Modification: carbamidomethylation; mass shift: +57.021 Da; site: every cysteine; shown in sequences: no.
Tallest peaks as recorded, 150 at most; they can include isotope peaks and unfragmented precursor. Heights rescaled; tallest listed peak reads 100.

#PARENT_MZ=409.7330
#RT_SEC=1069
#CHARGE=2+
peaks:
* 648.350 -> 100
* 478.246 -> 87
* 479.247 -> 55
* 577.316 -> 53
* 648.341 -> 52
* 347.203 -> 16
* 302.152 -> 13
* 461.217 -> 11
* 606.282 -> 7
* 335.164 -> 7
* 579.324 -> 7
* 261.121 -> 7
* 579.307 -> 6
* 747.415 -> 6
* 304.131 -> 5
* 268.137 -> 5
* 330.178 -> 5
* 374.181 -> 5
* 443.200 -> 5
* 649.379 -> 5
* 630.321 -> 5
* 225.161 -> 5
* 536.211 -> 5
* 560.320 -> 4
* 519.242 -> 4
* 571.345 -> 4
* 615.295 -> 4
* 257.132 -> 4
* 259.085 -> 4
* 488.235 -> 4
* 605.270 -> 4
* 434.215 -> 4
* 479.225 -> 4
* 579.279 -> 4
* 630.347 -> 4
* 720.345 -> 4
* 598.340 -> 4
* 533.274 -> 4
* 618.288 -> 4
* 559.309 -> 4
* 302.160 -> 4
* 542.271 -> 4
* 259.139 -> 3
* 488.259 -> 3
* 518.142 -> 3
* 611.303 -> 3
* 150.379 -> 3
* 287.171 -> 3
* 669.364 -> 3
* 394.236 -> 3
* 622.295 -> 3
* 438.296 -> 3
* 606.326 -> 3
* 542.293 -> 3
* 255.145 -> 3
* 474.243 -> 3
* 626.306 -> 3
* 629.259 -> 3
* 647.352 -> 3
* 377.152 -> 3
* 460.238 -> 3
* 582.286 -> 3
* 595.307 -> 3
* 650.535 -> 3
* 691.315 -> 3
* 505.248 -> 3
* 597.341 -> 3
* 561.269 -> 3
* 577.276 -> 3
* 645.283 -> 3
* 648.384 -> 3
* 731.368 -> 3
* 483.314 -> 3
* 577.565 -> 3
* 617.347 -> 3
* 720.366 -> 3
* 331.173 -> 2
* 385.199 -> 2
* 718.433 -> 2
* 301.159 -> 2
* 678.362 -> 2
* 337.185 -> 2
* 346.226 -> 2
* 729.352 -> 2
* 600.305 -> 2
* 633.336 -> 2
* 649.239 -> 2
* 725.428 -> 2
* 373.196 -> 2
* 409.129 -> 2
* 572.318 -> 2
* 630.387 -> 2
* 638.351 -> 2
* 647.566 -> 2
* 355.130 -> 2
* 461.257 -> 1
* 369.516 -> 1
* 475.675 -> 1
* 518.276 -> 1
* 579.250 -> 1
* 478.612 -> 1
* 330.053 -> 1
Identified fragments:
  347.203 y3 +ATR
  478.246 y4 +M
  577.316 y5 +V
  648.350 y6 +A
  747.415 y7 +V
  259.139 y2-NH3
  330.178 y3-NH3
  460.238 y4-H2O
  461.217 y4-NH3
  559.309 y5-H2O
  630.347 y6-H2O
  302.152 int. AVM
  304.131 int. MAT
  479.247 y4 iso1
Best match: AVAVMATR (almost certain)
Share of listed intensity explained: 53%
Bonds covered: 5 of 7
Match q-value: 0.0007
Protein match: Serine protease, peptidase family S9A (CCNA_03802, A0A0H3CD87)
Protein positions: 273-280
Measured neutral mass: 817.451 Da

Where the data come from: This sample is of Caulobacter vibrioides NA1000 origin. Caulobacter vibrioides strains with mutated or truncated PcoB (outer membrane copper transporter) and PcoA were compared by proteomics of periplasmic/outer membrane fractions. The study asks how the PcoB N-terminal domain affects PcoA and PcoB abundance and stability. The sample: strain: NA1000; medium: PYE. Proteins were cut into peptides with trypsin. The spectra were recorded on timsTOF Pro.